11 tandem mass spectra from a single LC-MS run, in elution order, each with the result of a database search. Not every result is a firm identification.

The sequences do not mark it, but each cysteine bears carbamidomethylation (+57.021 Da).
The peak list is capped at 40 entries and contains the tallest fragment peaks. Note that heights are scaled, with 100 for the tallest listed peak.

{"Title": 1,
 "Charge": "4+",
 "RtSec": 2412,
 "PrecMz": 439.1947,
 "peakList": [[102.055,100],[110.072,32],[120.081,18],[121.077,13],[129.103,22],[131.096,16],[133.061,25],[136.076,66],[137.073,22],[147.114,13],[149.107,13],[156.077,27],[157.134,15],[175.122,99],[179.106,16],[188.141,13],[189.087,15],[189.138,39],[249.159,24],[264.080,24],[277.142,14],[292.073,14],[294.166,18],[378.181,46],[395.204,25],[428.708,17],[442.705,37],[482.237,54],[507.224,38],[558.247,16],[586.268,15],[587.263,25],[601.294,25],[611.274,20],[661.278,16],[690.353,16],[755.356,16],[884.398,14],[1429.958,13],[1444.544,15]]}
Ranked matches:
- HRPSYGGEEEESGYR at M+1 (0.99)
Calculated mass: 1751.7499 Da
Marked peaks:
y1+: 175.122
y3+: 395.204
y4+: 482.237
y5+: 611.274
b2+: 294.166
b7+: 755.356
b7++: 378.181
b8+: 884.398
b8++: 442.705
b9++: 507.224
b2-NH3+: 277.142
imm. E: 102.055
imm. H: 110.072
imm. Y: 136.076

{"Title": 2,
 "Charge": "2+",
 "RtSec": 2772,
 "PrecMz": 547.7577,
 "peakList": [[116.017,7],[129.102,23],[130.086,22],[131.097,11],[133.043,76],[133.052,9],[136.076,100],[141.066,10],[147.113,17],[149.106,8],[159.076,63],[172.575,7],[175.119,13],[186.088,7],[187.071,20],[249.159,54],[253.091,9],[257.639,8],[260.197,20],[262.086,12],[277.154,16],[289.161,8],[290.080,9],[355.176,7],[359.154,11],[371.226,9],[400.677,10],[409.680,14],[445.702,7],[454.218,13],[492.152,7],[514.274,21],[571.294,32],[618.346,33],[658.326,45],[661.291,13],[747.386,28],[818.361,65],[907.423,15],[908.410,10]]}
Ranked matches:
- YLCSGPGANR (0.99)
Calculated mass: 1093.4975 Da
Marked peaks:
y1+: 175.119
y2+: 289.161
y5+: 514.274
y5++: 257.639
y6+: 571.294
y7+: 658.326
y8+: 818.361
y8++: 409.680
b2+: 277.154
y8-H2O++: 400.677
a2+: 249.159
internal AN: 186.088
imm. C(cam): 133.043
imm. Y: 136.076

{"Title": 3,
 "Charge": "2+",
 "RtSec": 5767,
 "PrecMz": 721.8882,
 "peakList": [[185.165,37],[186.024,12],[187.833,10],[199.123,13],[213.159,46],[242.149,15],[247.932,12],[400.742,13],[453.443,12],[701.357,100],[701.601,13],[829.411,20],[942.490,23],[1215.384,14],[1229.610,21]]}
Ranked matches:
- LVASELQPSGGVER at M+1 (0.90)
Calculated mass: 1440.7573 Da
Marked peaks:
y7+: 701.357
y8+: 829.411
y9+: 942.490
y12+: 1229.610
b2+: 213.159
a2+: 185.165
internal LQ: 242.149

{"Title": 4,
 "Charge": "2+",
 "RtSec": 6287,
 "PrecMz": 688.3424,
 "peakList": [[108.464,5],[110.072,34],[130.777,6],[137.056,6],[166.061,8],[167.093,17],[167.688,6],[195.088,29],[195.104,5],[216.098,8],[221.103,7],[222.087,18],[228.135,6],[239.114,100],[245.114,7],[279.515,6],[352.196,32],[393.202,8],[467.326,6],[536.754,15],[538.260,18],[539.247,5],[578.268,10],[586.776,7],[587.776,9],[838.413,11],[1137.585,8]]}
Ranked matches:
- THLADPWHNTIA (0.80)
Marked peaks:
y7+: 838.413
y10+: 1137.585
b2+: 239.114
b3+: 352.196
b5+: 538.260
b9++: 536.754
b2-H2O+: 221.103
b10-H2O++: 578.268
internal NT: 216.098
imm. H: 110.072

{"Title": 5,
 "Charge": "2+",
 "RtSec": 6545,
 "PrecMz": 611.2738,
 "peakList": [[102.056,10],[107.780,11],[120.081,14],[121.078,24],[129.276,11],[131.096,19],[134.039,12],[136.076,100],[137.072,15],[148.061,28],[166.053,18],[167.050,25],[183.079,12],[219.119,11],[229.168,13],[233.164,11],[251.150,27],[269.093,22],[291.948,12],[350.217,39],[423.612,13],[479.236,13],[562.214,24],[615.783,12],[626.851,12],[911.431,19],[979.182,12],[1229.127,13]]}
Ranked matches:
- IHVPEGYDYE (0.70)
Marked peaks:
y1+: 148.061
b2+: 251.150
b3+: 350.217
b8+: 911.431
internal PEGYD: 562.214
imm. E: 102.056
imm. Y: 136.076

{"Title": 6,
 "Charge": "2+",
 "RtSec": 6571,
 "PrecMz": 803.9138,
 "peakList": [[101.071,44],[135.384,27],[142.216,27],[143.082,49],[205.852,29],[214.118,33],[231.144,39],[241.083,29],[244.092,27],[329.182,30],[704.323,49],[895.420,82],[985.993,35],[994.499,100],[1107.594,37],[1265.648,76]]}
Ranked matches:
- AAAQGTIVVDNSSAFR (0.90)
Calculated mass: 1605.8111 Da
Marked peaks:
y8+: 895.420
y9+: 994.499
y10+: 1107.594
y12+: 1265.648
b2+: 143.082
b3+: 214.118
imm. Q: 101.071

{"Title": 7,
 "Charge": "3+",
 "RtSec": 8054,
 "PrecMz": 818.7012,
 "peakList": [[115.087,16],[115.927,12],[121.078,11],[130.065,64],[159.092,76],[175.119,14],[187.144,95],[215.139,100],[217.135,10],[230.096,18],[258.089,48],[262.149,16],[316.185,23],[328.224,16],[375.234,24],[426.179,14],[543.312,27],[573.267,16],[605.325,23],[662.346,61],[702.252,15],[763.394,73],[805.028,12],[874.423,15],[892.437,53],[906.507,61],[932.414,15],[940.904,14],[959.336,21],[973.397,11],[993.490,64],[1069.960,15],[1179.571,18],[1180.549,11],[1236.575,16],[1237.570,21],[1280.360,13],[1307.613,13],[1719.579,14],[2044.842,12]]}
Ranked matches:
- TLTPCPASGNCDWTETGTELSR at M+1 (0.99)
Calculated mass: 2452.0635 Da
Marked peaks:
y1+: 175.119
y2+: 262.149
y3+: 375.234
y5+: 605.325
y6+: 662.346
y7+: 763.394
y8+: 892.437
y9+: 993.490
y10+: 1179.571
y17++: 940.904
b2+: 215.139
b3+: 316.185
b5+: 573.267
y8-H2O+: 874.423
a2+: 187.144
internal PC-CO: 230.096
internal PC: 258.089
internal PCPA: 426.179
imm. W: 159.092

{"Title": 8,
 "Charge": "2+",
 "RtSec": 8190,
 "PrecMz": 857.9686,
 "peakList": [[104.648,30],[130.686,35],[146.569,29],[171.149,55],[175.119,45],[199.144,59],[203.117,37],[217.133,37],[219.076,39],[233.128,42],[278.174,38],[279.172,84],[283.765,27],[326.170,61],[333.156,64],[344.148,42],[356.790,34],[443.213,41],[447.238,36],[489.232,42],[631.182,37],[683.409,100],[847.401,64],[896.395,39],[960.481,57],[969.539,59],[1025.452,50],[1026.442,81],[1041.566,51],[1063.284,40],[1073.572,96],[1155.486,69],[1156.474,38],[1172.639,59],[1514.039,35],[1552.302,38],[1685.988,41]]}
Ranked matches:
- VVEDVVILSGDHLYR at M+1 (0.99)
Calculated mass: 1712.9097 Da
Marked peaks:
y1+: 175.119
y7+: 847.401
y8+: 960.481
y9+: 1073.572
y10+: 1172.639
b2+: 199.144
b4+: 443.213
a2+: 171.149
internal VED: 344.148

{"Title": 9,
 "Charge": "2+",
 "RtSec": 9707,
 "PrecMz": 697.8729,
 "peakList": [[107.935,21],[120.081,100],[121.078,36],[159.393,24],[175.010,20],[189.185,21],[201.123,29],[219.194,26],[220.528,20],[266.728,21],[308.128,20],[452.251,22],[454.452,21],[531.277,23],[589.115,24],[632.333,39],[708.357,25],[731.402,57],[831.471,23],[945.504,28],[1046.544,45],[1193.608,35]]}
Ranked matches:
- VTFTDVVSQLER at M+1 (0.90)
Calculated mass: 1392.7249 Da
Marked peaks:
y5+: 632.333
y6+: 731.402
y8+: 945.504
y9+: 1046.544
y10+: 1193.608
b2+: 201.123
imm. F: 120.081

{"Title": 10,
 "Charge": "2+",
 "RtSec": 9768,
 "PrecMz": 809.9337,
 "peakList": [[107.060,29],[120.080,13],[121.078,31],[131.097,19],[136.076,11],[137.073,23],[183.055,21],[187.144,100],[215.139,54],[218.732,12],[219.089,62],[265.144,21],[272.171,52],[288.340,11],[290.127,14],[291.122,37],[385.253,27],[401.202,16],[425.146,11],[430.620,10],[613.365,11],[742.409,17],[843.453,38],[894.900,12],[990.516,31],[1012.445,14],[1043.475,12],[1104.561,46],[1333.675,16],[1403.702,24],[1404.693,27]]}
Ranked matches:
- TLADLNFTEEVIPR at M+1 (0.99)
Calculated mass: 1616.8410 Da
Marked peaks:
y2+: 272.171
y3+: 385.253
y5+: 613.365
y6+: 742.409
y7+: 843.453
y8+: 990.516
y9+: 1104.561
y12+: 1403.702
b2+: 215.139
b4+: 401.202
a2+: 187.144
imm. F: 120.080

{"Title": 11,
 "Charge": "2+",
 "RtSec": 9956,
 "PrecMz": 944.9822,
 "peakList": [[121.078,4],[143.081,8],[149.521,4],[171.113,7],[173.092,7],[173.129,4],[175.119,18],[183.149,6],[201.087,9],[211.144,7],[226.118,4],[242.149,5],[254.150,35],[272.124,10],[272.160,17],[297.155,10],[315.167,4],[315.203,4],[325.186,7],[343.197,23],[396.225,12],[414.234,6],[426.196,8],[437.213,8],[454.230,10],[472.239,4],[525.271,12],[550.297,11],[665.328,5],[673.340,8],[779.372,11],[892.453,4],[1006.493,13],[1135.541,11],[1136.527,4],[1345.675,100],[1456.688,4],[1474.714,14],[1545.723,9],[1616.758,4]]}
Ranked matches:
- NSVLEWNITLIDNSNR at M+1 (0.35)
- TIQEEKYRAPPQLCR (0.05)
Different peptides fit this precursor.
Marked peaks (first sequence):
y1+: 175.119
y11+: 1345.675
y11++: 673.340
y12+: 1474.714
b4+: 414.234
b4-H2O+: 396.225

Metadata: Source species: Physcomitrium patens. Digestion of the proteins employed trypsin. Instrument: Q Exactive (fragmentation by HCD).